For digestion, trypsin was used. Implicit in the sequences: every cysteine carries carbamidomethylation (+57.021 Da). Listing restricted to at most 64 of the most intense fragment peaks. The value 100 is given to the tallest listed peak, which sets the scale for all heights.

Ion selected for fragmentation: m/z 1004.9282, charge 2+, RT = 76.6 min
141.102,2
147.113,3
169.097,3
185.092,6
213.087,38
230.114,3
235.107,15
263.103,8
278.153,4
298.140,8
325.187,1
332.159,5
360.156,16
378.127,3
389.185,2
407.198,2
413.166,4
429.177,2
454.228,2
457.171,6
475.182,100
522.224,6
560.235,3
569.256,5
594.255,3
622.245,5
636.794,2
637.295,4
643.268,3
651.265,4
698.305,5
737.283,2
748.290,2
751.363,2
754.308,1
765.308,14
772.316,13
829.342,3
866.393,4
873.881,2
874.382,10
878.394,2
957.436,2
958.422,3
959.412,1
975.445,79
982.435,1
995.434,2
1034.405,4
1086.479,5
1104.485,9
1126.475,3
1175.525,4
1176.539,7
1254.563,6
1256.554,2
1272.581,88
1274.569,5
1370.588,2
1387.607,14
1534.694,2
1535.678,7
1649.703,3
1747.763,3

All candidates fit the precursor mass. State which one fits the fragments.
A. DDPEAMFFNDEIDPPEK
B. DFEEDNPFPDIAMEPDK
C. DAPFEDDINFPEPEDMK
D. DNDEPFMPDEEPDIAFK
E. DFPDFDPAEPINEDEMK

Answer: E (DFPDFDPAEPINEDEMK).

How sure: 0.99
Marked peaks:
- 147.11: y1
- 278.15: y2
- 407.20: y3
- 522.22: y4
- 651.27: y5
- 765.31: y6
- 878.39: y7
- 975.45: y8
- 1104.49: y9
- 1175.53: y10
- 1272.58: y11
- 636.79: y11++
- 1387.61: y12
- 1649.70: y14
- 873.88: y15++
- 263.10: b2
- 360.16: b3
- 475.18: b4
- 622.25: b5
- 737.28: b6
- 1034.41: b9
- 389.19: y3-H2O
- 748.29: y6-NH3
- 957.44: y8-H2O
- 958.42: y8-NH3
- 1086.48: y9-H2O
- 1254.56: y11-H2O
- 1370.59: y12-NH3
- 457.17: b4-H2O
- 235.11: a2
- 332.16: a3
- 594.26: a5
- 141.10: internal-PA-CO
- 169.10: internal-PA
- 185.09: internal-PD-CO
- 213.09: internal-PD
- 298.14: internal-PAE
- 325.19: internal-PIN
- 413.17: internal-DPAE
- 454.23: internal-EPIN
- 569.26: internal-PINED
- 643.27: internal-PDFDPA
- 698.31: internal-PINEDE